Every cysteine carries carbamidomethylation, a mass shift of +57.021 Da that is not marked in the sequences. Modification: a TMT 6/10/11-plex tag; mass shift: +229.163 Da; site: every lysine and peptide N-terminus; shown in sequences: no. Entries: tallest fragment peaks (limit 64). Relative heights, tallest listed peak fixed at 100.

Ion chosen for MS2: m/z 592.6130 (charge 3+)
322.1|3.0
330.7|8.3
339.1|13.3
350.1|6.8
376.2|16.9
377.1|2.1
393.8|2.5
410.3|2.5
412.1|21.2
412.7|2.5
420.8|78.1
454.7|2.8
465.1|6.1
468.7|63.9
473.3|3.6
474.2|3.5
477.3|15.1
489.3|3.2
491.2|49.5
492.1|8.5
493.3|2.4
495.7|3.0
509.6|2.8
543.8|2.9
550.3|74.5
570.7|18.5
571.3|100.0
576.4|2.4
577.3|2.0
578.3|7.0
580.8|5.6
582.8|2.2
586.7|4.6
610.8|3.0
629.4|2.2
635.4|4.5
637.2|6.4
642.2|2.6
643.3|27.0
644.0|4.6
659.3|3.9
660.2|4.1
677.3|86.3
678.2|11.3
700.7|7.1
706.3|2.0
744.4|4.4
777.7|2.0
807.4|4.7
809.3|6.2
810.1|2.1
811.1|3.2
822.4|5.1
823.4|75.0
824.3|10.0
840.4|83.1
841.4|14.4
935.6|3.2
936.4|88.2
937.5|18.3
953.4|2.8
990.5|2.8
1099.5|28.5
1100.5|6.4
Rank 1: YDEWIYWDSNR
Posterior probability: 99%
Formula: C80[13C]4H111N18[15N]O24
Monoisotopic mass: 1774.8154 Da
Explained intensity: 76%
Backbone bonds with an ion: 7 of 10
Measured neutral mass: 1774.817 Da
Peaks accounted for: y5++ 339.1; y3 376.2; y3 13C 377.1; y6++ 420.8; b5++ 468.7; y4-H2O 473.3; y7++ 477.3; y4 491.2; y4 13C 492.1; b6++ 550.3; y8++ 570.7; b3 637.2; b7++ 643.3; y5 677.3; y5 13C 678.2; b9++ 744.4; y6-H2O 822.4; b4 823.4; b4 13C 824.3; y6 840.4; y6 13C 841.4; b5 936.4; b5 13C 937.5; y7 953.4; b6 1099.5; b6 13C 1100.5

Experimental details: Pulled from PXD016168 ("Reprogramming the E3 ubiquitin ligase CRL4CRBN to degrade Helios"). Sampled organism(s): Homo sapiens. Sample details: run type: fraction series; strain: Jurkat; material: cells; health: T-cell acute lymphoblastic leukemia cell line; time: 4 hours; tmt channels: vehicle (DMSO) x3, ALV1 1 µM, ALV2 1 µM; fraction: 4. Proteolysis: trypsin. Instrument: Orbitrap Fusion Lumos, CID. MS2 resolution: low (0.5 m/z tolerance).